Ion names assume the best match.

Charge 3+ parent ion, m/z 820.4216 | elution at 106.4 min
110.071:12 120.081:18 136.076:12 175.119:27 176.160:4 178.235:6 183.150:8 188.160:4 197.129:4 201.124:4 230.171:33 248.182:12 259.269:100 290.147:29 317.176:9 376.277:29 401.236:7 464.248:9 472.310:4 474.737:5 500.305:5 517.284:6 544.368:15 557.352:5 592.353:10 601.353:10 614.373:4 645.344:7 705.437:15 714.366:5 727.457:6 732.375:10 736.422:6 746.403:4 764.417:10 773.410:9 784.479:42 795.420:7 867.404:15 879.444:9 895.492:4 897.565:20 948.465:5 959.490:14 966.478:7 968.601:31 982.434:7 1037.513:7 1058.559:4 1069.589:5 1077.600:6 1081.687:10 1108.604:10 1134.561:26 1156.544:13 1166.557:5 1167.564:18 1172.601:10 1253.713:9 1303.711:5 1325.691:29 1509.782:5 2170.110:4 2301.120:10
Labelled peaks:
y1 +R	175.119
y2 +D	290.147
y8	1037.513
y9 +P	1134.561
b2 +[TMT6plex]-GN	401.236
b3 +V	500.305
b4 +T	601.353
b5 +Y	764.417
b10	1325.691
b12 +PS	1509.782
b17	2170.110
b5-H2O	746.403
a3	472.310
a5	736.422
Imm-F	120.081
Imm-Y	136.076
cleaved tag	230.171
Proposed peptide: [TMT6plex]-GNVTYPITIDPSVWIFDDR plus a sodium ion in place of a proton (+21.982 Da), site not determined (0.90)
From protein: Uncharacterized protein YlaL (ylaL, O07636)
Position in protein: 8-26

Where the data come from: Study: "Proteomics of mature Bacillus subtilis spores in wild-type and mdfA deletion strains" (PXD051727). Sample organism: Bacillus subtilis PY79. Sample details: strain: PY79; material: mature spores; extract: high pH reversed-phase peptide fraction; fraction: 5. Protein digestion was performed with trypsin. Spectrometer: Orbitrap Fusion.